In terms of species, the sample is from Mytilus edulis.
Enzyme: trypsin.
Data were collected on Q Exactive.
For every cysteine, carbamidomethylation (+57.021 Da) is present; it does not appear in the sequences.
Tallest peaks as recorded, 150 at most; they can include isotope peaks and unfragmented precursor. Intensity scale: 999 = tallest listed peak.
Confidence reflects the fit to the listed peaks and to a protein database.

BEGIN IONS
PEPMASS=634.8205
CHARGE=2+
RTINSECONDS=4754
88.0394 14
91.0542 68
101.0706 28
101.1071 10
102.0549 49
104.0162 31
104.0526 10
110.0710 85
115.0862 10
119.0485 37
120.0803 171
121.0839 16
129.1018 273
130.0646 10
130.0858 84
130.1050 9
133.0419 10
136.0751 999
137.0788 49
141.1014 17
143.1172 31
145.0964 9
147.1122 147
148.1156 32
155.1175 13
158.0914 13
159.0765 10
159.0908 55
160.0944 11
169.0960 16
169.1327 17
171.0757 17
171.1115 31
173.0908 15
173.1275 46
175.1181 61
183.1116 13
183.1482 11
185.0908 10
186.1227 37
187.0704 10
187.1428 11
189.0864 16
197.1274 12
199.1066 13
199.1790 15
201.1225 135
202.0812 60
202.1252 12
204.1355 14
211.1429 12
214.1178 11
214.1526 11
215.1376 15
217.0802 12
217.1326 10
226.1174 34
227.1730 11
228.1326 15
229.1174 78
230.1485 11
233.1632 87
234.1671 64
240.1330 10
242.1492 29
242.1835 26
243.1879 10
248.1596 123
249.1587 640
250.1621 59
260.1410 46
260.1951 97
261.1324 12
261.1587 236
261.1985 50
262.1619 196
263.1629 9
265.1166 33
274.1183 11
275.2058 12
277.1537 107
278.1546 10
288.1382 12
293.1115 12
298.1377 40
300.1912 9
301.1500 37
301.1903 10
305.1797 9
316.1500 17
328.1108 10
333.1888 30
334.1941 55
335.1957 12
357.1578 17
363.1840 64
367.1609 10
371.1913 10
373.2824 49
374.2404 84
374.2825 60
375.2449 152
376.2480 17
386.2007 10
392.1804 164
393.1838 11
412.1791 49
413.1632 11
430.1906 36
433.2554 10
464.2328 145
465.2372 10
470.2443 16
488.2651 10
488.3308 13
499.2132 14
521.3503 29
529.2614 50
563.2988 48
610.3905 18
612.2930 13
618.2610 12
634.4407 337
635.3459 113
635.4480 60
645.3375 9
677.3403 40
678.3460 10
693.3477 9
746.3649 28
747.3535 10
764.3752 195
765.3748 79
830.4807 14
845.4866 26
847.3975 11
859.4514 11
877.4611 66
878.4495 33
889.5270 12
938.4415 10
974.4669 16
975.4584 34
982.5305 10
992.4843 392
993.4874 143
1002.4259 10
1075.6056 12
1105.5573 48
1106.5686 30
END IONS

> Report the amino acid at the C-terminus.
It is lysine (K).

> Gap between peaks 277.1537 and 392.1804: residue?
Peak-to-peak difference 115.0267; matches aspartate (D), residue mass 115.0269.

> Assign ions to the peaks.
m/z 147.1122: y1 +K
m/z 248.1596: y2 +T
m/z 363.1840: y3 +D
m/z 464.2328: y4 +T
m/z 563.2988: y5 +V
m/z 677.3403: y6 +N
m/z 764.3752: y7 +S
m/z 877.4611: y8 +I
m/z 992.4843: y9 +D
m/z 277.1537: b2 +YI
m/z 392.1804: b3 +D
m/z 129.1018: y1-H2O
m/z 130.0858: y1-NH3
m/z 230.1485: y2-H2O
m/z 746.3649: y7-H2O
m/z 747.3535: y7-NH3
m/z 859.4514: y8-H2O
m/z 974.4669: y9-H2O
m/z 975.4584: y9-NH3
m/z 249.1587: a2
m/z 173.1275: internal-IS-CO
m/z 183.1116: internal-IS-H2O
m/z 186.1227: internal-NV-CO
m/z 189.0864: internal-TD-CO
m/z 201.1225: internal-IS
m/z 202.0812: internal-SN
m/z 214.1178: internal-NV
m/z 217.0802: internal-TD
m/z 229.1174: internal-ID
m/z 298.1377: internal-DIS-H2O
m/z 301.1500: internal-SNV
m/z 316.1500: internal-DIS
m/z 430.1906: internal-DISN
m/z 88.0394: imm(D)
m/z 101.1071: imm(K)
m/z 136.0751: imm(Y)
m/z 130.1050: y1-H2O iso1
m/z 137.0788: imm(Y) iso1
m/z 148.1156: y1 iso1
m/z 202.1252: internal-IS iso1
m/z 250.1621: a2 iso1
m/z 278.1546: b2 iso1
m/z 393.1838: b3 iso1
m/z 465.2372: y4 iso1
m/z 678.3460: y6 iso1
m/z 765.3748: y7 iso1
m/z 993.4874: y9 iso1

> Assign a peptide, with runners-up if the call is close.
YIDISNVTDTK (confidence 99%)

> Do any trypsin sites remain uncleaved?
Zero missed sites.